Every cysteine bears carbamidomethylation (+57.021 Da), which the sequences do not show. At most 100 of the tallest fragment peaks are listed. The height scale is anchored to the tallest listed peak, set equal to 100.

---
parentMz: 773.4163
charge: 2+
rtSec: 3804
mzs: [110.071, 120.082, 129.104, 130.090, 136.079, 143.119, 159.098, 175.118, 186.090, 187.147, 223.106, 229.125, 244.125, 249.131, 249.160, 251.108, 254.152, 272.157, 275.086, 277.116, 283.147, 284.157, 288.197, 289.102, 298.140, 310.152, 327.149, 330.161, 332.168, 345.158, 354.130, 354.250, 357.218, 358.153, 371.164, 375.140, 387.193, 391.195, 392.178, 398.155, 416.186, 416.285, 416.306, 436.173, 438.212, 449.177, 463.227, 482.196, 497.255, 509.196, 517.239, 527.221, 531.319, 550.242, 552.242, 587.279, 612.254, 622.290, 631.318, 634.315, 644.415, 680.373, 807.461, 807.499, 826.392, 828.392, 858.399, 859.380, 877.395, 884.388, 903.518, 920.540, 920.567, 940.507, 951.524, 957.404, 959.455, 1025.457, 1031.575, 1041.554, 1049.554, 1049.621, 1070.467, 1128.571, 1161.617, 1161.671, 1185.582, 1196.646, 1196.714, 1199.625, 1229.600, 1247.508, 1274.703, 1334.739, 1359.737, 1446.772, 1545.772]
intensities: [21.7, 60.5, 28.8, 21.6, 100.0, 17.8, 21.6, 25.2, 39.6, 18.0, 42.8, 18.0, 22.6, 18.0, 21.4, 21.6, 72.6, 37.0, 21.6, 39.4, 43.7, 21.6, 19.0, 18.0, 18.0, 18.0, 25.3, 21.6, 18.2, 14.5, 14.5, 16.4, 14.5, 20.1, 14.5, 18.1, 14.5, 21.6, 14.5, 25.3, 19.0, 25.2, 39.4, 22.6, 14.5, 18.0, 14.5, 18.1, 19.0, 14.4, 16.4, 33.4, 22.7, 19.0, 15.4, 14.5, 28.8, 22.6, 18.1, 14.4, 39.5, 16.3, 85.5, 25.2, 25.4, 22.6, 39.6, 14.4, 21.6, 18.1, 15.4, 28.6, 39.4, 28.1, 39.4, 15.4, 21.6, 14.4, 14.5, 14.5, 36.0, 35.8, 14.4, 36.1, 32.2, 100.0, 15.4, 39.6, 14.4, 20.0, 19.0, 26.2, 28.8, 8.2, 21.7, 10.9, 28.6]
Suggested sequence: VSYFEIYLDKIR (confidence 99%)
Modified residues: none
Elemental formula: C74H112N16O20
Monoisotopic mass: 1544.8239 Da
Intensity explained: 24%
Bond coverage: 10 of 11
Precursor neutral mass: 1544.818 Da
Order not fixed by the main ion series: K10-I11
Fragment annotation: Imm-Y (136.079); y6 (807.461); Imm-F (120.082); y9 (1196.646); y5 (644.415); y3 (416.306); y7 (920.567); y8 (1049.621); y1 (175.118); y4 (531.319); y10 (1359.737); b3-18 (332.168); y10^2 (680.373); y7-17 (903.518); internal LDK (357.218); y8-18 (1031.575); y11 (1446.772)

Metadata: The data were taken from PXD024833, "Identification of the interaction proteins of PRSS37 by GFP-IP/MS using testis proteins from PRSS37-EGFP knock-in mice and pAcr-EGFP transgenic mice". Species sampled: Mus musculus. The sample: material: testis; genotype: pAcr-EGFP transgenic; extract: anti-GFP immunoprecipitation. Peptides were produced with trypsin as the protease. Spectra were acquired on TripleTOF 5600.